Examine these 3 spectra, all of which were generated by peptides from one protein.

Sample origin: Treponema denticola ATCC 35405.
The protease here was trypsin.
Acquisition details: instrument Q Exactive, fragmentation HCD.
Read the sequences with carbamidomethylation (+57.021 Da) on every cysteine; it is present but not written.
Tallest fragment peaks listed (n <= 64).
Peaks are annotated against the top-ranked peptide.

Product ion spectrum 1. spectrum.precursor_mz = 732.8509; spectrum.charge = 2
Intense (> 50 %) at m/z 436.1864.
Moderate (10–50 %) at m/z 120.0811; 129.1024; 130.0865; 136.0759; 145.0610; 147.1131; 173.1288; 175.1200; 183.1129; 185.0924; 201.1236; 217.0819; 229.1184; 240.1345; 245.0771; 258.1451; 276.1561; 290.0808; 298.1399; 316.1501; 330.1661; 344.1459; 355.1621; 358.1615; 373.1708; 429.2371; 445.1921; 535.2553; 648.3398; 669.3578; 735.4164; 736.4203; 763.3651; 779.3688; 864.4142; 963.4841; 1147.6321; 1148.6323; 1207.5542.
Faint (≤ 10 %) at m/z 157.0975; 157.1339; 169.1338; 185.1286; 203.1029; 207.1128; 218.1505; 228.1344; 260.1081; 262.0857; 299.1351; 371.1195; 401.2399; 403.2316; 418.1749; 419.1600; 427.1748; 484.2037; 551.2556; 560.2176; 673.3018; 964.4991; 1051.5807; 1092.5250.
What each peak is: 436.1864 is y3, 535.2553 is y4, 864.4142 is y7, 201.1236 is int SL, 129.1024 is y1-H2O, 173.1288 is int SL-CO, 229.1184 is int LD, 240.1345 is b3-H2O, 245.0771 is int DE, 147.1131 is y1, 330.1661 is int EVT, 648.3398 is y5, 763.3651 is y6, 258.1451 is b3, 130.0865 is y1-NH3, 963.4841 is y8, 316.1501 is int SLD, 290.0808 is int CE, 276.1561 is y2, 429.2371 is int VTDI, 217.0819 is int TD, 298.1399 is int SLD-H2O, 344.1459 is int DEV, 373.1708 is b4, 145.0610 is b2, 1207.5542 is y10, 358.1615 is int LDE, 183.1129 is int SL-H2O, 355.1621 is b4-H2O, 445.1921 is int SLDE, 418.1749 is y3-H2O, 262.0857 is int CE-CO, 260.1081 is int VC, 419.1600 is y3-NH3, 1092.5250 is y9, 484.2037 is b5-H2O
Best match: GSLDEVTDIVCEK (99%)

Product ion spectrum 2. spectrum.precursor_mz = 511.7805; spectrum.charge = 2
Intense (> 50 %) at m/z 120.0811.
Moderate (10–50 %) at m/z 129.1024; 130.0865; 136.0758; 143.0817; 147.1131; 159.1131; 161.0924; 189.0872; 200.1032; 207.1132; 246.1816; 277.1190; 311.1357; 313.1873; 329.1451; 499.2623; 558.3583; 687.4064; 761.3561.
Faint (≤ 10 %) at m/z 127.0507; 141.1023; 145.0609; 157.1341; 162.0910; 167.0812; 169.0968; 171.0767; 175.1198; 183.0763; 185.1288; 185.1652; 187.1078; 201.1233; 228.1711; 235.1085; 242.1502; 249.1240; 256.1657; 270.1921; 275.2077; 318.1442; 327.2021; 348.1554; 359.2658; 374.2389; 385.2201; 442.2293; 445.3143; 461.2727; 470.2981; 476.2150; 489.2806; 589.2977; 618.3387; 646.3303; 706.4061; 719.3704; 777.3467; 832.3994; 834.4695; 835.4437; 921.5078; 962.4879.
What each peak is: 120.0811 is immonium F, 129.1024 is y1-H2O, 161.0924 is a2, 147.1131 is y1, 130.0865 is y1-NH3, 189.0872 is b2, 329.1451 is int EAQ, 687.4064 is y6, 313.1873 is int AQL, 246.1816 is y2, 558.3583 is y5, 311.1357 is int EAQ-H2O, 442.2293 is int EAQL, 834.4695 is y7, 359.2658 is y3, 348.1554 is int FEA, 476.2150 is int FEAQ, 171.0767 is b2-H2O, 470.2981 is y4-NH3, 318.1442 is b3-H2O, 921.5078 is y8, 228.1711 is y2-H2O
Best match: TSFEAQLVK (99%)

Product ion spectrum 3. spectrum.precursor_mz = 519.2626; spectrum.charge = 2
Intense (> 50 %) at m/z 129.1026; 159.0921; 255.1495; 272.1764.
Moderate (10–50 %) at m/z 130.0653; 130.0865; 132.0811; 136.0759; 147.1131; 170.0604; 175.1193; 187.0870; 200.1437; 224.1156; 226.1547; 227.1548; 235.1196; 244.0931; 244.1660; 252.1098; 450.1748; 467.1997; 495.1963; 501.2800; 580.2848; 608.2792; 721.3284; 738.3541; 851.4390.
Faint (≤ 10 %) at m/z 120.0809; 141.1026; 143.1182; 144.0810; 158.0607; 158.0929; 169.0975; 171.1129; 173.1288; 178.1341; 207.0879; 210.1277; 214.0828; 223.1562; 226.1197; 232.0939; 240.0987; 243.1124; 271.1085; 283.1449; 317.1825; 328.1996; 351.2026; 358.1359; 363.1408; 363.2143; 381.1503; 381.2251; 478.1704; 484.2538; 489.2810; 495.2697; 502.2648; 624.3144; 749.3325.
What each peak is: 159.0921 is immonium W, 272.1764 is a2, 129.1026 is y1-H2O, 738.3541 is y6, 244.1660 is y2, 495.1963 is int NENH, 147.1131 is y1, 130.0865 is y1-NH3, 721.3284 is y6-NH3, 851.4390 is y7, 226.1547 is y2-H2O, 358.1359 is int NEN, 495.2697 is y4, 381.2251 is y3, 624.3144 is y5, 381.1503 is int ENH, 363.1408 is int ENH-H2O, 363.2143 is y3-H2O
Best match: WINENHPK (99%)

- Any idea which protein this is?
  DNA topoisomerase 1 (topA, Q73NE5).

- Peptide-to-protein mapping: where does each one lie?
  TSFEAQLVK (221-229), WINENHPK (335-342), GSLDEVTDIVCEK (585-597).

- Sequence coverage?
  The coverage comes to 30 of 721 residues, or 4%.